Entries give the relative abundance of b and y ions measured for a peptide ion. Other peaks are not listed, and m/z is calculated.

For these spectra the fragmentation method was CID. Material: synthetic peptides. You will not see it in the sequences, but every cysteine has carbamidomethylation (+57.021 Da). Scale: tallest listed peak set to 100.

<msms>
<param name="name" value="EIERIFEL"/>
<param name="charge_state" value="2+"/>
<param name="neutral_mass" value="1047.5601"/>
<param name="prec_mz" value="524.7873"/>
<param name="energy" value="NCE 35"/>
<peaks>
  <p mz="243.134" intensity="61" ion="b2"/>
  <p mz="261.145" intensity="41" ion="y2"/>
  <p mz="321.184" intensity="1" ion="b5++"/>
  <p mz="372.177" intensity="3" ion="b3"/>
  <p mz="394.719" intensity="10" ion="b6++"/>
  <p mz="403.724" intensity="3" ion="y6++"/>
  <p mz="408.213" intensity="36" ion="y3"/>
  <p mz="459.240" intensity="100" ion="b7++"/>
  <p mz="460.266" intensity="3" ion="y7++"/>
  <p mz="641.362" intensity="17" ion="b5"/>
  <p mz="677.398" intensity="10" ion="y5"/>
  <p mz="788.430" intensity="39" ion="b6"/>
  <p mz="806.441" intensity="17" ion="y6"/>
  <p mz="917.473" intensity="36" ion="b7"/>
  <p mz="919.525" intensity="2" ion="y7"/>
</peaks>
</msms>

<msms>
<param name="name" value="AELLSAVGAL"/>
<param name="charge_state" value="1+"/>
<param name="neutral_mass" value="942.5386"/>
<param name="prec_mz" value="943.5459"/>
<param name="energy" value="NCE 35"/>
<peaks>
  <p mz="314.171" intensity="1" ion="b3"/>
  <p mz="427.255" intensity="2" ion="b4"/>
  <p mz="430.266" intensity="2" ion="y5"/>
  <p mz="514.287" intensity="1" ion="b5"/>
  <p mz="517.298" intensity="4" ion="y6"/>
  <p mz="585.324" intensity="16" ion="b6"/>
  <p mz="630.382" intensity="4" ion="y7"/>
  <p mz="684.393" intensity="43" ion="b7"/>
  <p mz="741.414" intensity="19" ion="b8"/>
  <p mz="743.466" intensity="4" ion="y8"/>
  <p mz="812.451" intensity="100" ion="b9"/>
  <p mz="872.509" intensity="1" ion="y9"/>
</peaks>
</msms>

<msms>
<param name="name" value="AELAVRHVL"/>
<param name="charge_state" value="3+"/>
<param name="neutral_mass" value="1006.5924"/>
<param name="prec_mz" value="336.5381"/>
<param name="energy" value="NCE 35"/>
<peaks>
  <p mz="201.087" intensity="14" ion="b2"/>
  <p mz="312.203" intensity="1" ion="y5++"/>
  <p mz="314.171" intensity="1" ion="b3"/>
  <p mz="347.722" intensity="6" ion="y6++"/>
  <p mz="389.222" intensity="3" ion="b7++"/>
  <p mz="404.264" intensity="100" ion="y7++"/>
  <p mz="438.756" intensity="4" ion="b8++"/>
  <p mz="468.785" intensity="17" ion="y8++"/>
</peaks>
</msms>

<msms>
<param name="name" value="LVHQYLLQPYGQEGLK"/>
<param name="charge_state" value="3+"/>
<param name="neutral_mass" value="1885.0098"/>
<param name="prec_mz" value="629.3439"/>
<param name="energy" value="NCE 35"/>
<peaks>
  <p mz="350.219" intensity="2" ion="b3"/>
  <p mz="377.716" intensity="1" ion="b6++"/>
  <p mz="434.258" intensity="7" ion="b7++"/>
  <p mz="446.261" intensity="89" ion="y4"/>
  <p mz="498.287" intensity="100" ion="b8++"/>
  <p mz="510.261" intensity="17" ion="y9++"/>
  <p mz="546.814" intensity="5" ion="b9++"/>
  <p mz="566.803" intensity="3" ion="y10++"/>
  <p mz="574.320" intensity="2" ion="y5"/>
  <p mz="623.346" intensity="2" ion="y11++"/>
  <p mz="754.425" intensity="8" ion="b6"/>
  <p mz="768.906" intensity="2" ion="y13++"/>
  <p mz="794.404" intensity="4" ion="y7"/>
  <p mz="867.509" intensity="15" ion="b7"/>
  <p mz="870.459" intensity="4" ion="b15++"/>
  <p mz="891.457" intensity="88" ion="y8"/>
  <p mz="995.567" intensity="31" ion="b8"/>
  <p mz="1019.516" intensity="3" ion="y9"/>
</peaks>
</msms>

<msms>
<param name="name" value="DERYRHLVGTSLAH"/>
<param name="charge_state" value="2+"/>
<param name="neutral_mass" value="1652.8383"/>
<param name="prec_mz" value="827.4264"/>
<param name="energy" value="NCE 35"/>
<peaks>
  <p mz="545.809" intensity="1" ion="y10++"/>
  <p mz="585.299" intensity="2" ion="y6"/>
  <p mz="627.341" intensity="2" ion="y11++"/>
  <p mz="657.831" intensity="1" ion="b11++"/>
  <p mz="684.367" intensity="3" ion="y7"/>
  <p mz="705.392" intensity="10" ion="y12++"/>
  <p mz="714.373" intensity="4" ion="b12++"/>
  <p mz="720.342" intensity="3" ion="b5"/>
  <p mz="749.892" intensity="22" ion="b13++"/>
  <p mz="769.913" intensity="100" ion="y13++"/>
  <p mz="797.452" intensity="4" ion="y8"/>
  <p mz="934.510" intensity="4" ion="y9"/>
  <p mz="1253.675" intensity="2" ion="y11"/>
</peaks>
</msms>

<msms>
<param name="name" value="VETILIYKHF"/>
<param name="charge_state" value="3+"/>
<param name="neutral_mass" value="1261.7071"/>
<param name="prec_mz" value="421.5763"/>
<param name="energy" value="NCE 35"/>
<peaks>
  <p mz="166.086" intensity="2" ion="y1"/>
  <p mz="229.118" intensity="12" ion="b2"/>
  <p mz="410.739" intensity="3" ion="y6++"/>
  <p mz="467.281" intensity="3" ion="y7++"/>
  <p mz="517.805" intensity="100" ion="y8++"/>
  <p mz="549.321" intensity="2" ion="b9++"/>
  <p mz="582.327" intensity="21" ion="y9++"/>
  <p mz="594.303" intensity="2" ion="y4"/>
  <p mz="707.388" intensity="1" ion="y5"/>
  <p mz="820.472" intensity="2" ion="y6"/>
</peaks>
</msms>